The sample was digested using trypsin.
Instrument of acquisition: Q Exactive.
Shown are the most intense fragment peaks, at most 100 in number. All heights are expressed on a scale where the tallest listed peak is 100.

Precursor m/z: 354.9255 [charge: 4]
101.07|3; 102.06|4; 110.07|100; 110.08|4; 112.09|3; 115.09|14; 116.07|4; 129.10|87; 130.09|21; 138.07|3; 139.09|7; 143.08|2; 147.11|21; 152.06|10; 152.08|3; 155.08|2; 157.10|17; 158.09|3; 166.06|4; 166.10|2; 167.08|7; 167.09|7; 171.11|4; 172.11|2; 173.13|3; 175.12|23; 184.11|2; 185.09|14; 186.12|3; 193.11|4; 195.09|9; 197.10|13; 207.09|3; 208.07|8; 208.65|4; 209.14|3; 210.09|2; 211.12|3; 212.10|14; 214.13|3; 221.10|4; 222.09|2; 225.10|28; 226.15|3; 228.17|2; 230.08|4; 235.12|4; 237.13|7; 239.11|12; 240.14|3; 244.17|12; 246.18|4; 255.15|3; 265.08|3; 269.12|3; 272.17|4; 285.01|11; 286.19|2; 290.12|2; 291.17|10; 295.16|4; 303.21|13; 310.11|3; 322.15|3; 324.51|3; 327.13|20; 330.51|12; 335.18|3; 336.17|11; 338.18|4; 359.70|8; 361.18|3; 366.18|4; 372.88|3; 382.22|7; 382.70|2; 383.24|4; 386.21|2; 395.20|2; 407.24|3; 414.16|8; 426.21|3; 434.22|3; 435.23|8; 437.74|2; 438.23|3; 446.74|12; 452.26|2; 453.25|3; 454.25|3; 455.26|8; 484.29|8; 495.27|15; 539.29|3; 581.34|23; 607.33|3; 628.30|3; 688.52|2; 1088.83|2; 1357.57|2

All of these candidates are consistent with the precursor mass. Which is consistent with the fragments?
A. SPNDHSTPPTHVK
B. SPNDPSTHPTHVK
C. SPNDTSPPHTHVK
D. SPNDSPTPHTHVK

Answer: B

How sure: 0.99
Labelled peaks: 147.11 y1 | 246.18 y2 | 383.24 y3 | 484.29 y4 | 581.34 y5 | 291.17 y5^2+ | 359.70 y6^2+ | 240.14 y6^3+ | 335.18 y9^3+ | 185.09 b2 | 414.16 b4 | 129.10 y1-H2O | 130.09 y1-NH3 | 228.17 y2-H2O | 167.08 b2-H2O | 157.10 a2 | 327.13 internal PND | 336.17 internal THP | 338.18 internal THV | 435.23 internal PTHV | 110.07 imm. H